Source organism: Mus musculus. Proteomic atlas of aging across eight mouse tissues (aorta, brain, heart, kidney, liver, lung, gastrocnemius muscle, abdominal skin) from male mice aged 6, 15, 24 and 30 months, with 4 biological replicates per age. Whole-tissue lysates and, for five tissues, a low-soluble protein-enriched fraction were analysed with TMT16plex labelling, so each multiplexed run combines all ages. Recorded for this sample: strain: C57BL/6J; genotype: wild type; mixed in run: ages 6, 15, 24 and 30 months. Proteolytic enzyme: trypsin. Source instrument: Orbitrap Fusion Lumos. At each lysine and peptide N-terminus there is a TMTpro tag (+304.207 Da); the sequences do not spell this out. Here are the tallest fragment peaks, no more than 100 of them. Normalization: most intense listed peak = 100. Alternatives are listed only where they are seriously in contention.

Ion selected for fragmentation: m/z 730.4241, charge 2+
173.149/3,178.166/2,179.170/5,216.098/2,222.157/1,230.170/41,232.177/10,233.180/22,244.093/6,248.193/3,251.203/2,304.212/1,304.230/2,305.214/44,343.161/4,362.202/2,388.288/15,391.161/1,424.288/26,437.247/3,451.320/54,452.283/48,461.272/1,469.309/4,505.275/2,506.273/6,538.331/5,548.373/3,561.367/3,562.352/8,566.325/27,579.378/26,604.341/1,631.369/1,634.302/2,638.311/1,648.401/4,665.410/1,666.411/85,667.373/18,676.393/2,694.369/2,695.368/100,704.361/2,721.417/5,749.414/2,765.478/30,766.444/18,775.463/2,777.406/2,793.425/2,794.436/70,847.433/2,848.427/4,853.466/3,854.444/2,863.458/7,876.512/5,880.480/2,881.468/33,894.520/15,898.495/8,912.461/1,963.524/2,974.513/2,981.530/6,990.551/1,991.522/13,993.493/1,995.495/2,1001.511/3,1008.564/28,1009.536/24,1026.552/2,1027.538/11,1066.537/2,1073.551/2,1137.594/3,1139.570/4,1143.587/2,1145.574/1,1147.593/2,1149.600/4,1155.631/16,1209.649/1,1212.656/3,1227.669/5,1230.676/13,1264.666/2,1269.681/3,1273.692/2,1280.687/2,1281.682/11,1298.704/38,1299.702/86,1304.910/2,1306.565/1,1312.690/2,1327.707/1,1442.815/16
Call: FNEVSQK
ID confidence: almost certain
Chemical formula: C53[13C]14H108N12[15N]4O19; Calculated monoisotopic mass: 1458.8328 Da; Precursor error: +0.6 ppm; Intensity explained: 61%; Bonds covered: 6 of 6; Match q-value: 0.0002; Protein match: Fibrillin-1 (Fbn1, Q61554); Order not shown by the fragments: none
Peak assignments: 695.368 (b3+); 666.411 (y3+); 794.436 (b4+); 451.320 (y1+); 452.283 (b1+); 305.214 (whole tag); 881.468 (b5+); 765.478 (y4+); 1008.564 (y6+); 566.325 (b2+); 579.378 (y2+); 424.288 (a1+); 766.444 (a4+); 667.373 (a3+); 894.520 (y5+); 991.522 (b6-H2O+); 562.352 (y2-NH3+); 863.458 (b5-H2O+); 244.093 (internal-NE); 876.512 (y5-H2O+); 538.331 (a2+); 721.417 (parent-H2O++); 343.161 (internal-NEV); 648.401 (y3-H2O+); 561.367 (y2-H2O+); 777.406 (b4-NH3+); 216.098 (internal-SQ); 990.551 (y6-H2O+)